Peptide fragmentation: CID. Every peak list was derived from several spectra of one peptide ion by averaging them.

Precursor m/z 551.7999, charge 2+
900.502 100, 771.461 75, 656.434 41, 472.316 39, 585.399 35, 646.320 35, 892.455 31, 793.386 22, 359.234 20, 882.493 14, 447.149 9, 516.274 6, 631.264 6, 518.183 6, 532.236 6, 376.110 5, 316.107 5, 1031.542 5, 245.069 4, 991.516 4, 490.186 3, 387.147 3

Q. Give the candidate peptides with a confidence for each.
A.
#1 AMEDALIAIR [99%]

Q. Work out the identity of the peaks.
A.
y(8)	900.502
y(7)	771.461
y(6)	656.434
y(4)	472.316
y(5)	585.399
y(3)	359.234
y(8)-H2O	882.493
b(4)	447.149
y(9) 2+	516.274
b(6)	631.264
b(5)	518.183
int. MED	376.110
int. EDA	316.107
y(9)	1031.542
int. ED	245.069
a(5)	490.186

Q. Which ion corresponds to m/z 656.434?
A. m/z 656.434 is identified as y(6), representing the last 6 residues (ALIAIR), charge 1+.